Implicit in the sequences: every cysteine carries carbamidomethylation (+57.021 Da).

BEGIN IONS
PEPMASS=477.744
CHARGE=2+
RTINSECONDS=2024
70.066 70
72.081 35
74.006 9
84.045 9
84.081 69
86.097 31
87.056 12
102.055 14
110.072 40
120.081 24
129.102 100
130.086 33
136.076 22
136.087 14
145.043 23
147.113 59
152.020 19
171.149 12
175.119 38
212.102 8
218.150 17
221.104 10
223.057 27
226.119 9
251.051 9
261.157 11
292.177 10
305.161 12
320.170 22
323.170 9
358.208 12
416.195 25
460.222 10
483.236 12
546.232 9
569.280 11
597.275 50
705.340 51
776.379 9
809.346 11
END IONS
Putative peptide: [+26.0157]-HGVYNPNK, fair, 80%
Precursor neutral mass: 953.473 Da
Matched peaks: 70.066 immonium P, 72.081 immonium V, 84.081 immonium K-NH3, 87.056 immonium N, 110.072 immonium H, 129.102 y1-H2O, 130.086 y1-NH3, 136.076 immonium Y, 136.087 a1, 147.113 y1, 212.102 internal NP, 221.104 b2, 261.157 y2, 292.177 a3, 320.170 b3, 358.208 y3, 483.236 b4, 569.280 a5, 597.275 b5

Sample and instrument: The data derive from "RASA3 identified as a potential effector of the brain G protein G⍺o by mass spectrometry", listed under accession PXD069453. Species of origin: Mus musculus. The enzyme used for digestion was trypsin. The instrument in this experiment was Q Exactive Plus; ions were fragmented by HCD.